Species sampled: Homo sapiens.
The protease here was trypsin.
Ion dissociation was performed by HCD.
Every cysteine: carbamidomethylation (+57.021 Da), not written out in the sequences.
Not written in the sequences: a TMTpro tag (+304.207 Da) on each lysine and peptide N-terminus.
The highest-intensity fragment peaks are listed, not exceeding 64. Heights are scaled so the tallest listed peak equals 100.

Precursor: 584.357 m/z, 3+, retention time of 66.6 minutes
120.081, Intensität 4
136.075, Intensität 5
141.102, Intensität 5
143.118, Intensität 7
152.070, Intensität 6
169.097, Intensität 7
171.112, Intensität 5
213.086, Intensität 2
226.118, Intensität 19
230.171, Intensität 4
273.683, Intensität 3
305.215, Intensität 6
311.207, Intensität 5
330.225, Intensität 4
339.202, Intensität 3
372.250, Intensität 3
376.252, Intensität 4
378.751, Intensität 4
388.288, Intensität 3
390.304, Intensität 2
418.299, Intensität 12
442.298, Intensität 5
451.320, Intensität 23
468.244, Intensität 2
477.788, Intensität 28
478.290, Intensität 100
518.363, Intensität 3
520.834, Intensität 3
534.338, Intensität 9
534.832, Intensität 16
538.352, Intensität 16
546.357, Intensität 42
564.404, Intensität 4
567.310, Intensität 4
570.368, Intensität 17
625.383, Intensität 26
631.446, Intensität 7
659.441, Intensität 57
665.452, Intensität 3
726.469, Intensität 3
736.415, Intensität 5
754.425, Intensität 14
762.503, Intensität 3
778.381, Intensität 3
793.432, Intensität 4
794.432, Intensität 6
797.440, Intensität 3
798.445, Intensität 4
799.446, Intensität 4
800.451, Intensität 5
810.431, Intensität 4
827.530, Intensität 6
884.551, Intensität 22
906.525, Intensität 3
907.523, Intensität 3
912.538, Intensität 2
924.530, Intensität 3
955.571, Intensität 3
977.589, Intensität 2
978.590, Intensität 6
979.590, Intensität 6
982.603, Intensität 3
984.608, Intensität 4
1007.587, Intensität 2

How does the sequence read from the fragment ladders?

The neutral mass calculated from the precursor m/z 584.357 and charge 3+ is 1750.049 Da.

For the y series, read from the C-terminus and start from water plus a proton (19.018):
y1 451.320: +432.302 = K(+304.21)
y2 538.352: +87.032 = S
y3 625.383: +87.031 = S
y4 754.425: +129.042 = E
y6 924.530: +170.105 = a gap (could be A + V, or G + L/I, in either order)
MH+ exceeds the last y ion by 826.53, corresponding to an unassigned stretch

Series: b; read from: N-terminus; start: a proton (1.007):
b1 418.299: +417.292 = L/I with the terminal +304.21
b2 546.357: +128.058 = Q
b3 659.441: +113.084 = L/I
b5 827.530: +168.089 = a gap (could be A + P, in either order)
b6 884.551: +57.021 = G

Given the precursor mass, the b ion at 884.551 and the y ion at 754.425 break bonds that are 113.09 apart: L/I

Sequence with mass gaps: LQL[168.089]GLESSK. Read L as L or I.

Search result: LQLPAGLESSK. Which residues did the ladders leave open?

168.089 = PA (calculated 168.090)
Whole peptide: calculated 1750.049 Da, measured 1750.049.

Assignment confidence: 99%
What each peak is: 451.320 is y1, 538.352 is y2, 625.383 is y3, 754.425 is y4, 924.530 is y6, 418.299 is b1, 546.357 is b2, 659.441 is b3, 827.530 is b5, 884.551 is b6, 736.415 is y4-H2O, 906.525 is y6-H2O, 390.304 is a1, 518.363 is a2, 631.446 is a3, 141.102 is int(PA-CO), 143.118 is int(GL-CO), 169.097 is int(PA), 171.112 is int(GL), 226.118 is int(PAG), 339.202 is int(QLP), 468.244 is int(PAGLE), 305.215 is intact tag